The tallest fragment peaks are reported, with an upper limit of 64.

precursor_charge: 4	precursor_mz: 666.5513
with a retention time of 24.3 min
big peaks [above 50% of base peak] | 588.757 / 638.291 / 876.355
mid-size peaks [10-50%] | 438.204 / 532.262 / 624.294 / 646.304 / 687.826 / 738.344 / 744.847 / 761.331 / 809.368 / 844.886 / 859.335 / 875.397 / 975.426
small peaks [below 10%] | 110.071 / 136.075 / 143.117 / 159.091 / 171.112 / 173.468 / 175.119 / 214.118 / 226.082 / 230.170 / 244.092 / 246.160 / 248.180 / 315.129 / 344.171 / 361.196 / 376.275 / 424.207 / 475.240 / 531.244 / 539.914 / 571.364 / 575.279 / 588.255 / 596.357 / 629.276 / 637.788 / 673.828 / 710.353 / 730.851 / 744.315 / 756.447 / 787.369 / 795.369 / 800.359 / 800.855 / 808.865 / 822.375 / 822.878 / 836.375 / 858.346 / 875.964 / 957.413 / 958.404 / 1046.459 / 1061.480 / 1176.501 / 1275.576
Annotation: 110.071 [imm H] | 136.075 [imm Y] | 143.117 [int. AV-CO] | 159.091 [imm W] | 171.112 [int. AV] | 175.119 [y1] | 214.118 [int. VN] | 226.082 [int. NE-H2O] | 230.170 [cleaved tag] | 244.092 [int. NE] | 315.129 [int. NEA] | 344.171 [y2-NH3] | 361.196 [y2] | 438.204 [b5++] | 475.240 [y3] | 531.244 [b6++] | 532.262 [y4] | 575.279 [b3] | 588.255 [y10++] | 588.757 [b7++] | 629.276 [y5-NH3] | 638.291 [b8++] | 646.304 [y5] | 687.826 [b9++] | 710.353 [a4] | 738.344 [b4] | 744.847 [b10++] | 761.331 [y6] | 800.359 [b11-H2O++] | 800.855 [b11-NH3++] | 809.368 [b11++] | 836.375 [b12-NH3++] | 844.886 [b12++] | 858.346 [y7-H2O] | 859.335 [y7-NH3] | 875.397 [b5] | 876.355 [y7] | 957.413 [y8-H2O] | 958.404 [y8-NH3] | 975.426 [y8] | 1046.459 [y9] | 1061.480 [b6] | 1176.501 [b7] | 1275.576 [b8]
Candidate: (tmt)-GQC(cam)YHWDVVNEAVDDNGNWR
Est. probability: 99%
Alternative assignments: n/a
Mods: a TMT 6/10/11-plex tag on the N-terminus and carbamidomethylation on C3
Molecular formula: C112[13C]4H164N33[15N]O37S
Bonds covered: 17 of 19
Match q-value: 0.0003
Source protein: Beta-xylanase (CTHT_0050050, G0SBF1)
Location: 140-159
Protein's organism: Chaetomium thermophilum
Precursor neutral mass: 2662.176 Da

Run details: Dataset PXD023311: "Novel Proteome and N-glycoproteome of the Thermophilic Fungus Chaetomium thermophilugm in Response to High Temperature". Taxon: Thermochaetoides thermophila. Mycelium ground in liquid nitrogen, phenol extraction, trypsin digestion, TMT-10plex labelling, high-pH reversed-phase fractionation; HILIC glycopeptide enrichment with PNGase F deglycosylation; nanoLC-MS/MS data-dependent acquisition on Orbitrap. The digestion used trypsin. The fragmentation method was HCD, and the measurements were made on Q Exactive Plus.